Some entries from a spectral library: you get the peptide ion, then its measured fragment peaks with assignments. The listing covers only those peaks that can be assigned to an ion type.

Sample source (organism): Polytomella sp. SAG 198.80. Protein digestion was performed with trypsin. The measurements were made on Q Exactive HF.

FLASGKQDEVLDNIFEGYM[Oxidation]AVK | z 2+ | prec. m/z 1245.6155
129.102 50 y1-H2O+
136.076 27 imm Y
233.165 65 a2+
246.183 25 y2+
261.160 81 b2+
273.156 57 internal SGK
317.217 57 y3+
332.197 68 b3+
464.254 64 y4+
604.342 123 b6+
684.339 209 y6+
732.390 139 b7+
749.379 237 y13-NH3++
847.444 372 b8+
960.446 608 y8+
1415.679 999 y12+
Confidence: 0.99

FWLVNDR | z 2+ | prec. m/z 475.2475
120.081 104 imm F
159.091 32 imm W
306.159 130 a2+
334.153 72 b2+
387.162 39 y3-NH3+
404.187 50 y3+
503.256 261 y4+
599.315 25 y5-NH3+
616.339 999 y5+
802.419 253 y6+
Confidence: 0.98